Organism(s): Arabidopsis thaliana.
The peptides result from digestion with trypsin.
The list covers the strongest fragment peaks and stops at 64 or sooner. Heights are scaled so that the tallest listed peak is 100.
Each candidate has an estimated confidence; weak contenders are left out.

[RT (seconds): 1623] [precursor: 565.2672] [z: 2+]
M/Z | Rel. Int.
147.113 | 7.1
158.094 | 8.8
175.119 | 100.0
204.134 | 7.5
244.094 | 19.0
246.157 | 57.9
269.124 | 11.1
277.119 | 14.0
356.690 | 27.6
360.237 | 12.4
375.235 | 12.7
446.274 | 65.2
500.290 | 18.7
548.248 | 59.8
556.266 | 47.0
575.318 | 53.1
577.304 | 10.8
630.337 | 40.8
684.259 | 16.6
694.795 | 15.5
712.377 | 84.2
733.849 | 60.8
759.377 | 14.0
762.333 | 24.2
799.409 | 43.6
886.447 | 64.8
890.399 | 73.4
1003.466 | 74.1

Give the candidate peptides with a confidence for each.
GGESSHEASLR
Estimated confidence: secure, 99%

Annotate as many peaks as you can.
158.094 [y1-NH3] | 175.119 [y1] | 244.094 [b3] | 356.690 [y6++] | 375.235 [y3] | 446.274 [y4] | 556.266 [prec-H2O++] | 575.318 [y5] | 684.259 [b7] | 712.377 [y6] | 799.409 [y7] | 886.447 [y8]

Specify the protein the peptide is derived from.
Uncharacterized protein AT4g24200 (T22A6.30, Q9STX4), residues 696 to 706; number of other genes with the same peptide: 3.

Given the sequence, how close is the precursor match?
+3.4 ppm, based on a calculated m/z of 565.2653.

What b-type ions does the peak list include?
b3 and b7.